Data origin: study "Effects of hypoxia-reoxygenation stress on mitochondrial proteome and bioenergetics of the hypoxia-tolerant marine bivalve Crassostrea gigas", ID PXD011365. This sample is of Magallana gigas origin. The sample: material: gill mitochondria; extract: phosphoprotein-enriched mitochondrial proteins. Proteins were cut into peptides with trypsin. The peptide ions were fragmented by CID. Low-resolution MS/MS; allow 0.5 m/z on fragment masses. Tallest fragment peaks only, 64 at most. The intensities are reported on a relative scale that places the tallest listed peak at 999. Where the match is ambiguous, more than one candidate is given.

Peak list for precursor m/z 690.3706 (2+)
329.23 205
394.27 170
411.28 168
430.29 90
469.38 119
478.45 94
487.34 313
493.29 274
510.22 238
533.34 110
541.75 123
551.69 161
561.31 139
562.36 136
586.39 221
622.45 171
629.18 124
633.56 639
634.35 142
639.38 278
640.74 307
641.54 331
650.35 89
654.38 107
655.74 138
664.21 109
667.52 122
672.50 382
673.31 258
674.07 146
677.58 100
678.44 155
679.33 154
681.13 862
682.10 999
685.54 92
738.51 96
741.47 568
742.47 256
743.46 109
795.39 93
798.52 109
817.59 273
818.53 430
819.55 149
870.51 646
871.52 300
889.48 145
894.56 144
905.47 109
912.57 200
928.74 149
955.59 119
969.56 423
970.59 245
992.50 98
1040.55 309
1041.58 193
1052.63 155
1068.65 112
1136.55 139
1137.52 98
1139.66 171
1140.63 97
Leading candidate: NPGAAVEPLC[+71.0371]LPK
Conf.: favoured, 70%
Runners-up: something else, outside chance, 30%
Annotation: 681.13 prec-18(2+); 870.51 y7; 633.56 y12(2+); 741.47 y6; 969.56 y8; 1040.55 y9; 871.52 y7 M+1; 639.38 b7; 493.29 b6-17; 742.47 y6 M+1; 970.59 y8 M+1; 510.22 b6; 1041.58 y9 M+1; 394.27 b5-17; 411.28 b5; 1136.55 b11; 1137.52 b11 M+1